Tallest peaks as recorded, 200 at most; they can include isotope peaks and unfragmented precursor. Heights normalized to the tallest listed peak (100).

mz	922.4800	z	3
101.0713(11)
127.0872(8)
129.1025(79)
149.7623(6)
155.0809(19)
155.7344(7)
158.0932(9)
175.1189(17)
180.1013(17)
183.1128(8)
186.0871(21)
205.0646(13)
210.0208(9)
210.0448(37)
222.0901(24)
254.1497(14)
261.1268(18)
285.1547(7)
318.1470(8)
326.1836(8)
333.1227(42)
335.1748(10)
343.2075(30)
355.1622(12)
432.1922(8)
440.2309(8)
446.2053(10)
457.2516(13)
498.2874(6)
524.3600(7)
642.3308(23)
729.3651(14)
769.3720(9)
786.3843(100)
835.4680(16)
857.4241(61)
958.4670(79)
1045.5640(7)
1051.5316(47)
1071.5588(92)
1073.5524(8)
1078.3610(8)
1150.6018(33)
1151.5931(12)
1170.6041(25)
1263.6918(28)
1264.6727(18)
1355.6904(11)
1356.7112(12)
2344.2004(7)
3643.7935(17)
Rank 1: [+26.0157]-AGVKPEQVSEVIM[+15.9949]GQVLTAGSGQNPAR
Reliability: fairly high, 85%
Next best: none found
PTMs: an acetaldehyde adduct on the N-terminus and oxidation on M13
Calculated monoisotopic mass: 2764.4178 Da
Error: +0.1 ppm
Bonds covered: 17 of 26
Species: Cupriavidus necator
Neutral mass: 2764.418 Da
Residues the ladder does not order: A1-G2, K4-V8, S9-E10, G14-Q15, G22-Q23, P25-A26
Peaks accounted for:
immonium Q 101.07
a2 127.09
b2 155.08
y1-17 158.09
y1 175.12
b4-17^2 183.11
int. GQ 186.09
int. M[+15.9949]G 205.06
b3 254.15
int. IM[+15.9949] 261.13
int. GQV 285.15
int. IM[+15.9949]G 318.15
y3-17 326.18
int. M[+15.9949]GQ 333.12
y3 343.21
int. PEQ 355.16
int. M[+15.9949]GQV 432.19
y4-17 440.23
int. IM[+15.9949]GQ 446.21
y4 457.25
y6 642.33
y7 729.37
y8 786.38
b8 835.47
y9 857.42
y10 958.47
b10 1051.53
y11 1071.56
b11 1150.60
y12 1170.60
b12 1263.69
y14 1355.69

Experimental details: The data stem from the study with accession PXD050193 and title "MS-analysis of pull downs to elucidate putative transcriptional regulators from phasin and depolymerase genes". The biological material was derived from Cupriavidus necator H16. Sample conditions: strain: Re2058/pCB113 (derived from H16); material: promoter pull-down eluate from crude protein extract; medium: mineral salts medium with canola oil and urea; treatment: promoter DNA pull-down. Enzyme: trypsin. MS/MS acquired on Q Exactive HF. Fragment m/z values are singly charged equivalents where a charge could be assigned, and as recorded otherwise.